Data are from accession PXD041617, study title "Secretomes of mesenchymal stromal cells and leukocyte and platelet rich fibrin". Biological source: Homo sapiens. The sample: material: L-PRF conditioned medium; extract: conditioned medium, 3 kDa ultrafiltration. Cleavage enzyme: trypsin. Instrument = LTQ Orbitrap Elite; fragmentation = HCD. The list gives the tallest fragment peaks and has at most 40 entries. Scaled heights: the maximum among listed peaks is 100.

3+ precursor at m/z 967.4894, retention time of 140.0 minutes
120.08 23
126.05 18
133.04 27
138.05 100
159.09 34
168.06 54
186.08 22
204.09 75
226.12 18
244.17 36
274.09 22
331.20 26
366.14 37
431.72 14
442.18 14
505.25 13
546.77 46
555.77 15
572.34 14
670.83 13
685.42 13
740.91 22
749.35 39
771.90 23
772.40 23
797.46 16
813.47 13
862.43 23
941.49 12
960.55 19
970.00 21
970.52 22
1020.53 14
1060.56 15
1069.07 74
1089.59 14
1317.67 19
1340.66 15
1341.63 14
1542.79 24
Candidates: {"[Carbamyl]-FNHLGHIFTFTPQNNEFQLQLSPK": "moderate, 75%", "something unlisted": "very weak, 25%"}
Neutral mass: 2899.446 Da
Fragment ions:
y2	244.17
y3	331.20
y5	572.34
y6	685.42
y7	813.47
y8	960.55
y9	1089.59
y11	1317.67
y13	1542.79
y13++	771.90
b3	442.18
b6	749.35
b7	862.43
b7++	431.72
b8++	505.25
b9++	555.77
b9-H2O++	546.77
b11-H2O	1340.66
b11-NH3	1341.63
b11-H2O++	670.83
int(PQ)	226.12
imm F	120.08
y13++ 13C	772.40